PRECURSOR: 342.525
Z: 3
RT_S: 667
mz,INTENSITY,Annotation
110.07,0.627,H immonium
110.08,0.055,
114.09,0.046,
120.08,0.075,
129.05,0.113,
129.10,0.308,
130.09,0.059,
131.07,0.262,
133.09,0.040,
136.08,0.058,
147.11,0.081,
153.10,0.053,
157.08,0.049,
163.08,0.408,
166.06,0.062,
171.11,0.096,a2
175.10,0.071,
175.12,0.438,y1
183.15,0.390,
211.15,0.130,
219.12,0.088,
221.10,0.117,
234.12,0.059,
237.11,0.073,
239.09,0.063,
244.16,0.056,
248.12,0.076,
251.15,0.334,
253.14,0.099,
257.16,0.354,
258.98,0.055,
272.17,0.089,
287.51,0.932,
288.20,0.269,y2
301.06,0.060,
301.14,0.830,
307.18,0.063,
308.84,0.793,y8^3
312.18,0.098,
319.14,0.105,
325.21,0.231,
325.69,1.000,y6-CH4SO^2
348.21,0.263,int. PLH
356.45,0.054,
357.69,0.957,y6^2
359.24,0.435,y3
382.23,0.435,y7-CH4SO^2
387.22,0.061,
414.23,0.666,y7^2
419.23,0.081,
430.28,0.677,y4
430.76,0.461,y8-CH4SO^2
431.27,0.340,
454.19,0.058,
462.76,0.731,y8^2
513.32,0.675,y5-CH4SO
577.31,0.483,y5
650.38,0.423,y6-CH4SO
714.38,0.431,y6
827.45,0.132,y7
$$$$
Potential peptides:
1. TPLHM[+15.9949]AAIR	near certain
Modifications: oxidation on M5 | Chemical formula: C44H76N14O12S | Calculated monoisotopic mass: 1024.5488 Da | Intensity explained: 60% | Residues whose order the peaks leave open: none

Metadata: Organism of origin: Homo sapiens. For these spectra the fragmentation method was HCD.